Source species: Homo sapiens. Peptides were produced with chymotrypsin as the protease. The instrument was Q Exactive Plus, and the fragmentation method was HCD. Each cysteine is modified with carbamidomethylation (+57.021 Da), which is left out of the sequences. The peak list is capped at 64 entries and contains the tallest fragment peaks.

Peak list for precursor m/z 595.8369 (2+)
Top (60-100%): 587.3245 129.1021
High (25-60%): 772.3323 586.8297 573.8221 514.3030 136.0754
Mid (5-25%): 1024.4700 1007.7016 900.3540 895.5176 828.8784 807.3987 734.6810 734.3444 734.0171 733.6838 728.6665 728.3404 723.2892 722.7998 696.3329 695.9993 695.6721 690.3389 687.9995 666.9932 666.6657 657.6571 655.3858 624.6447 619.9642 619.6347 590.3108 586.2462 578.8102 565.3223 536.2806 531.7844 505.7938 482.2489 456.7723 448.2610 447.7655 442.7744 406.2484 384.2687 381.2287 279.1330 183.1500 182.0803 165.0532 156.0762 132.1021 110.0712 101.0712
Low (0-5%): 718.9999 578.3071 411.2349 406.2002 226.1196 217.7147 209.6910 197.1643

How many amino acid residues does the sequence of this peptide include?
The peptide is 10 residues long.

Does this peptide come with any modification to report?
No, there is none to report.

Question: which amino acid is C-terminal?
Y = tyrosine.

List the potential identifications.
{"KVRGVDRTPY": "99%"}

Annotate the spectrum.
587.32 prec-NH3^2, 136.08 Imm-Y, 586.83 prec-H2O^2, 655.39 b6, 279.13 y2, 536.28 y4, 807.40 y7, 448.26 b8-NH3^2, 456.77 b8^2, 406.25 b7^2, 384.27 b3, 895.52 b8-NH3, 482.25 y8^2, 182.08 y1, 447.77 b8-H2O^2, 531.78 y9^2

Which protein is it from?
Dihydropyrimidinase-related protein 5 (DPYSL5, Q9BPU6), residues 483 to 492.

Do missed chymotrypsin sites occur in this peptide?
No missed cleavages.

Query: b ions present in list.
b3, b6, b7 and b8.

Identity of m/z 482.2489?
That's y8^2 at m/z 482.2489, in other words the last 8 residues (RGVDRTPY), charge 2+.